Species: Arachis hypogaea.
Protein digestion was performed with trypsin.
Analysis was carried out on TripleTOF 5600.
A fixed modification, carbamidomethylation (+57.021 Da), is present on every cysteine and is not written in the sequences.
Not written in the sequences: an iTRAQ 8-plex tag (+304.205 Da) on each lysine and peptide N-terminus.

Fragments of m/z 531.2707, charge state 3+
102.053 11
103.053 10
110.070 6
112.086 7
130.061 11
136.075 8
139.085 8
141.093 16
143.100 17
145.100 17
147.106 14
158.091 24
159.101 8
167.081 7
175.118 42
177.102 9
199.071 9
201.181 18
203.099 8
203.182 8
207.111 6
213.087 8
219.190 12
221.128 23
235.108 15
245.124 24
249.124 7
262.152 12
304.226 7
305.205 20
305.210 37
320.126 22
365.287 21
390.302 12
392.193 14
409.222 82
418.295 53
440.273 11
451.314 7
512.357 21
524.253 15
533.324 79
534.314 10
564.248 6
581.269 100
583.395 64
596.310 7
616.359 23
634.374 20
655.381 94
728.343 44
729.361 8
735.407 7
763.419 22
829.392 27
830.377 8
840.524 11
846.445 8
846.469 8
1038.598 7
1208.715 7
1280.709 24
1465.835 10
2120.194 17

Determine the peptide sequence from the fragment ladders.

Precursor record: m/z 531.2707 | charge 3+ | neutral mass 1590.790 Da.

y ions: C-terminus first, starting mass water plus a proton (19.018):
y1 175.118: +156.100 = R
y2 262.152: +87.034 = S
y3 409.222: +147.070 = F
y4 524.253: +115.031 = D
y5 581.269: +57.016 = G
y6 728.343: +147.074 = F
y7 829.392: +101.049 = T
Step from the final y ion to the whole peptide (MH+): 762.41 = a gap that this step does not resolve

b ions: N-terminus first, starting mass one proton (1.007):
b1 418.295: +417.288 = L/I with the terminal +304.21
b2 533.324: +115.029 = D
b3 634.374: +101.050 = T
b4 763.419: +129.045 = E

Answer: the peptide is IDTETFGDFSR, with calculated mass 1590.783 Da. The ladders do not distinguish L from I.

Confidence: 0.99
Identified fragments: 112.09 imm. R-NH3 | 158.09 y1-NH3 | 175.12 y1 | 221.13 internal TF-CO | 235.11 internal FS | 245.12 y2-NH3 | 249.12 internal TF | 262.15 y2 | 320.13 internal FGD | 390.30 a1 | 392.19 y3-NH3 | 409.22 y3 | 418.30 b1 | 524.25 y4 | 533.32 b2 | 564.25 y5-NH3 | 581.27 y5 | 616.36 b3-H2O | 634.37 b3 | 728.34 y6 | 763.42 b4 | 829.39 y7 | 846.45 b5-H2O